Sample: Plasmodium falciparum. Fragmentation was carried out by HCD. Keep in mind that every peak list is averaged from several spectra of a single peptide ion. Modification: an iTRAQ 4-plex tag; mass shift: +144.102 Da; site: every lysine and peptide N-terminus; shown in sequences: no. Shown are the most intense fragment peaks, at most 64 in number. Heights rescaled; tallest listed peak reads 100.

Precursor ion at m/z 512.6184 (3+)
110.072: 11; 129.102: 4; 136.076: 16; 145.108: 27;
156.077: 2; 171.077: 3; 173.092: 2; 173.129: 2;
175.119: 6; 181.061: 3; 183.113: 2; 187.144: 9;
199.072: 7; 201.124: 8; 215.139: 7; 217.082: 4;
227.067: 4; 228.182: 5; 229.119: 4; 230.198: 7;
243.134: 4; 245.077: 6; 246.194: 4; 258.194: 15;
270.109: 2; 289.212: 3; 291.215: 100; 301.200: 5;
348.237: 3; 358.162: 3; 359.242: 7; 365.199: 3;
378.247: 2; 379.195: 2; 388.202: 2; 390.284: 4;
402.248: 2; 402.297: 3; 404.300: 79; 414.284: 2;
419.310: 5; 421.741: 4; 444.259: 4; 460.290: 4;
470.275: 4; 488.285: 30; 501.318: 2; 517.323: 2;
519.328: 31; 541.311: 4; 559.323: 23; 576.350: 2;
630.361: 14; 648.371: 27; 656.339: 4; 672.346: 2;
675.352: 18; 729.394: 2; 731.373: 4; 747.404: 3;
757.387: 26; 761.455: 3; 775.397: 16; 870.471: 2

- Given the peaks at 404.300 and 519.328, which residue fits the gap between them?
  The separation is 115.028, consistent with aspartate (D) at residue mass 115.027.

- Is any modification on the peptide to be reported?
  Negative.

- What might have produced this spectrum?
  LTEADTLEDLK
P(correct): 0.99

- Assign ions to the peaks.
  y1 291.215; y2 404.300; y3 519.328; b3 488.285; intact tag 145.108; y4 648.371; b6-H2O 757.387; b4 559.323; b6 775.397; b1 258.194; y4-H2O 630.361; internal TL-CO 187.144; internal DL-CO 201.124; internal DT-H2O 199.072; internal TL 215.139; b2 359.242; a1 230.198; internal ED 245.077; internal DT 217.082; internal LE 243.134; internal DL 229.119; b4-H2O 541.311; a3 460.290; b3-H2O 470.275; internal ED-H2O 227.067; b5-H2O 656.339; y5 761.455; a6 747.404; internal LED 358.162; y3-H2O 501.318; b7-H2O 870.471

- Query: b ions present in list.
  b1, b2, b3, b4 and b6.